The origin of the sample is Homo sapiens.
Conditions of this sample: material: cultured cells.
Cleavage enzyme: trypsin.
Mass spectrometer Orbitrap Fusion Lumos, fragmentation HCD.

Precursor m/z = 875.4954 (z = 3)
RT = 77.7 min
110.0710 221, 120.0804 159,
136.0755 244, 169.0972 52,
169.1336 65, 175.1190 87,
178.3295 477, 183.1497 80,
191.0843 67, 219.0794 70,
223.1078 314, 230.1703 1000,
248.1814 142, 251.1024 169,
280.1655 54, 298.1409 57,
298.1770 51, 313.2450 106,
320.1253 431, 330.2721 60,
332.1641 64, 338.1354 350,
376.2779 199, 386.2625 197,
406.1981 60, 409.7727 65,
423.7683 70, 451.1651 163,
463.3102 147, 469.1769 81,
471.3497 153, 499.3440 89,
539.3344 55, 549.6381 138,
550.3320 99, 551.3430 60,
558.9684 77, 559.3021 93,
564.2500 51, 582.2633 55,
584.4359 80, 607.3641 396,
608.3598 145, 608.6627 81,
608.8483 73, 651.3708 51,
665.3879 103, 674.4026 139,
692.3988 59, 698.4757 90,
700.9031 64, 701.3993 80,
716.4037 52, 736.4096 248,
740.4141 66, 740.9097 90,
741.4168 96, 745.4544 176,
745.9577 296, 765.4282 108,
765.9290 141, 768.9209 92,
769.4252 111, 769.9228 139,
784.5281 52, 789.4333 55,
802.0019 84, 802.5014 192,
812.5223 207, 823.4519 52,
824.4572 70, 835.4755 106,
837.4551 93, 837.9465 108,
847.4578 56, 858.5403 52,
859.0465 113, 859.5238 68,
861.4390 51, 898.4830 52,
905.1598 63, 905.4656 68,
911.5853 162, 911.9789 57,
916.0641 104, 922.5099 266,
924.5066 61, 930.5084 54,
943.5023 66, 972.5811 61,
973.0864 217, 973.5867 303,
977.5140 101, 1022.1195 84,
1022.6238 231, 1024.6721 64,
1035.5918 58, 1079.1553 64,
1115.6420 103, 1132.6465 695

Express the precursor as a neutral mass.
It is 2623.464 Da, since (m/z − 1.00728) × 3 gives that value.

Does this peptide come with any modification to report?
Yes, the peptide has a TMT 6/10/11-plex tag on K11 and a TMT 6/10/11-plex tag on K20.

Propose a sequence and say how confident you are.
SYSMIVNNLLK(tmt)PISVEGSSK(tmt) (99%)

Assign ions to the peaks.
376.2779: y_1, 463.3102: y_2, 607.3641: y_4, 736.4096: y_5, 835.4755: y_6, 922.5099: y_7, 1035.5918: y_8, 1132.6465: y_9, 745.4544: y_10++, 802.0019: y_11++, 858.5403: y_12++, 972.5811: y_14++, 1022.1195: y_15++, 251.1024: b_2, 338.1354: b_3, 469.1769: b_4, 582.2633: b_5, 320.1253: b_3-H2O, 451.1651: b_4-H2O, 564.2500: b_5-H2O, 223.1078: a_2, 280.1655: int. PIS-H2O, 298.1770: int. PIS, 332.1641: int. SMI, 584.4359: int. LLK(tmt), 698.4757: int. NLLK(tmt), 136.0755: imm(Y), 230.1703: intact tag, 745.9577: y_10++ iso1

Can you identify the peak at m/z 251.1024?
m/z 251.1024 is assigned as b_2, that is, the first 2 residues (SY), charge 1+.

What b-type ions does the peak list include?
b2, b3, b4 and b5.

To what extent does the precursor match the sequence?
-0.6 ppm, based on a calculated m/z of 875.4960.